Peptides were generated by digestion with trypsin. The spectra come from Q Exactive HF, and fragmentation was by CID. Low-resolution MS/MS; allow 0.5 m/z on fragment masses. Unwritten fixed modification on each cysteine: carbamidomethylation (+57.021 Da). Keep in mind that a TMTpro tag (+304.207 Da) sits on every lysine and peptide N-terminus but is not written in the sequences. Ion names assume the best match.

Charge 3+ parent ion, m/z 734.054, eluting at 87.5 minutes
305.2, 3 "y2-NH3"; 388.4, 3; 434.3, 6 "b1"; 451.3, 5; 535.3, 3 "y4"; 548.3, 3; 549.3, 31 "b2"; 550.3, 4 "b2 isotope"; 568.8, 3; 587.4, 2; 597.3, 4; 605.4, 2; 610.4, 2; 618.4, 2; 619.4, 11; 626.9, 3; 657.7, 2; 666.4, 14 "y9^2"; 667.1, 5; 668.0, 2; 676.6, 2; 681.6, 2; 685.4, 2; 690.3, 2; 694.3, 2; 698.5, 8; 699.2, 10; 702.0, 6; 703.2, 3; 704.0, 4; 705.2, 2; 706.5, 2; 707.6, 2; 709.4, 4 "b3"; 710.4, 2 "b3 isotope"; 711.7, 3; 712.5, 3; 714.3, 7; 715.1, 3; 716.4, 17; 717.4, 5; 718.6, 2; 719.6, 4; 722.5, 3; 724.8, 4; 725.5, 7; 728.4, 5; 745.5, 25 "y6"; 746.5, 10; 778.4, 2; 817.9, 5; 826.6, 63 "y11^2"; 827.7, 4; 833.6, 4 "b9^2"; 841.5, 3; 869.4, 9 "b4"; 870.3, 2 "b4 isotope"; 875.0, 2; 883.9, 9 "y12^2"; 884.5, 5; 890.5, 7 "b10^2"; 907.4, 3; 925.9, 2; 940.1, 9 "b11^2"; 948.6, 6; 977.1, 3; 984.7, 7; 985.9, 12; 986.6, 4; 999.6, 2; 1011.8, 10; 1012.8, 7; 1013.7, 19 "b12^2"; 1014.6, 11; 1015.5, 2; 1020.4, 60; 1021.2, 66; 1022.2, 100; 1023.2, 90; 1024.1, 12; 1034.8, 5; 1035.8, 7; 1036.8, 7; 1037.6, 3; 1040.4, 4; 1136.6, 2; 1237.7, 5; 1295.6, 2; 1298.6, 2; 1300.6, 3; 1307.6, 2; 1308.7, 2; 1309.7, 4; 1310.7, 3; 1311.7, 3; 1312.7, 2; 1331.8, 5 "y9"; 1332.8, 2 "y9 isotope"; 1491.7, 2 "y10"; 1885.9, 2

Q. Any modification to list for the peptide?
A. The answer is no.

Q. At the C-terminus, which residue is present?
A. Arginine, written R.

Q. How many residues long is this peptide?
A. 13 amino acid residues.

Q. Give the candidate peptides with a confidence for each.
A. EDCCPGKPLNVFR
P(correct): 0.99